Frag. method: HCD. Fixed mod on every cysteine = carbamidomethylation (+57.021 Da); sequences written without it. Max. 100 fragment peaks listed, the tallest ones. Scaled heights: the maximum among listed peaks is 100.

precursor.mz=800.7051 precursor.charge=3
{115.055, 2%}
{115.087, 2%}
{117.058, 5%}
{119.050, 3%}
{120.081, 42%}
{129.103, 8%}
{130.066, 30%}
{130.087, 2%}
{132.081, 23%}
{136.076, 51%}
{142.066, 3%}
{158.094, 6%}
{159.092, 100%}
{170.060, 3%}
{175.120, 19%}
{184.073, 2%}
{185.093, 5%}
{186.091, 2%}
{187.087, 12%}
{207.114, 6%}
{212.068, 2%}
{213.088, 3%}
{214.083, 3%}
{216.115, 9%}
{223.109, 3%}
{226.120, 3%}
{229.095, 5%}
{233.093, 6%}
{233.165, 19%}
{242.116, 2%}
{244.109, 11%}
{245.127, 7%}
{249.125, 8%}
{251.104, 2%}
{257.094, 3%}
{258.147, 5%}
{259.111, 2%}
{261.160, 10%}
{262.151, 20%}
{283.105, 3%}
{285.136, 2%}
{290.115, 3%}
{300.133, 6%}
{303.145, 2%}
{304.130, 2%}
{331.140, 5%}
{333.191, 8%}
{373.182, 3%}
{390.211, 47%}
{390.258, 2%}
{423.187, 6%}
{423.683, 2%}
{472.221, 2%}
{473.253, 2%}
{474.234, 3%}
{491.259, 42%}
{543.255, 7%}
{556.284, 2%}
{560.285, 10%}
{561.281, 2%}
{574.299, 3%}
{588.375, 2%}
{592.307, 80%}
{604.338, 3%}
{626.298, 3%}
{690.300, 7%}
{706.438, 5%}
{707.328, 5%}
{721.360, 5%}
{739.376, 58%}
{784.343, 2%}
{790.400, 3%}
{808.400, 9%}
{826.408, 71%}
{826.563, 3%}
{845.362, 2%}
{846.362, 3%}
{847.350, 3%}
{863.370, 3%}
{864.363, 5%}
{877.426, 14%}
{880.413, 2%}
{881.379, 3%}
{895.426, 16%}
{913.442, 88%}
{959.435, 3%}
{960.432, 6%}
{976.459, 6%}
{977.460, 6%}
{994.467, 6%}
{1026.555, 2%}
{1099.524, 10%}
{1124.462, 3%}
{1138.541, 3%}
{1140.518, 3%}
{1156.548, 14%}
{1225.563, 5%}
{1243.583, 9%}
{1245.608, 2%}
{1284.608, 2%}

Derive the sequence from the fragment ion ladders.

Precursor neutral mass is 2399.093 Da (m/z 800.7051, charge state 3+).

y fragments, read from the C-terminus, starting with one water and one proton (19.018):
y1 175.120: +156.102 = R
y2 262.151: +87.031 = S
y3 333.191: +71.040 = A
y4 390.211: +57.020 = G
y5 491.259: +101.048 = T
y6 592.307: +101.048 = T
y7 739.376: +147.069 = F
y8 826.408: +87.032 = S
y9 913.442: +87.034 = S
y10 1099.524: +186.082 = W
y11 1156.548: +57.024 = G
y12 1243.583: +87.035 = S
Beyond the last y ion, up to the whole peptide (MH+): 1156.52 = unidentified residues

We read the b series from the N-terminus, starting from a proton (1.007):
b2 261.160: +260.153 = tentatively F + L/I, order unknown
b ion 560.285: +299.125 = unidentified residues
b ion 707.328: +147.043 = M(+15.99)
b ion 881.379: +174.051 = a mass that would fit S + S
b ion 994.467: +113.088 = L/I

b 994.467 plus y 1243.583 differs from the neutral mass plus two protons by 163.06 = Y

These singly charged ions give only part of the sequence: [gap 260.153][gap 299.125]M[+15.9949][gap 174.051]LYSGWSSFTTGASR. Any L could be I.

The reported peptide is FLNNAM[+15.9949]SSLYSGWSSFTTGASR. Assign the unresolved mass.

FL weighs 260.152, for the gap of 260.153.
NNA weighs 299.123, for the gap of 299.125.
SS weighs 174.064, for the gap of 174.051.
Whole peptide: calculated 2399.085 Da, measured 2399.093.

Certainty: firm, 99%
Fragment ions:
m/z 175.120: y_1
m/z 262.151: y_2
m/z 333.191: y_3
m/z 390.211: y_4
m/z 491.259: y_5
m/z 592.307: y_6
m/z 739.376: y_7
m/z 826.408: y_8
m/z 913.442: y_9
m/z 1099.524: y_10
m/z 1156.548: y_11
m/z 1243.583: y_12
m/z 261.160: b_2
m/z 560.285: b_5
m/z 707.328: b_6
m/z 881.379: b_8
m/z 994.467: b_9
m/z 158.094: y_1-NH3
m/z 245.127: y_2-NH3
m/z 373.182: y_4-NH3
m/z 473.253: y_5-H2O
m/z 474.234: y_5-NH3
m/z 574.299: y_6-H2O
m/z 721.360: y_7-H2O
m/z 808.400: y_8-H2O
m/z 895.426: y_9-H2O
m/z 1138.541: y_11-H2O
m/z 1225.563: y_12-H2O
m/z 472.221: b_4-NH3
m/z 543.255: b_5-NH3
m/z 690.300: b_6-NH3
m/z 863.370: b_8-H2O
m/z 864.363: b_8-NH3
m/z 976.459: b_9-H2O
m/z 1140.518: b_10-NH3
m/z 233.165: a_2
m/z 216.115: GW-CO internal
m/z 223.109: YS-CO internal
m/z 229.095: NN internal
m/z 233.093: YS-H2O internal
m/z 244.109: GW internal
m/z 249.125: FT internal
m/z 251.104: YS internal
m/z 300.133: NNA internal
m/z 331.140: SGW internal
m/z 423.187: SSFT internal
m/z 120.081: imm F
m/z 136.076: imm Y
m/z 159.092: imm W
m/z 977.460: b_9-H2O isotope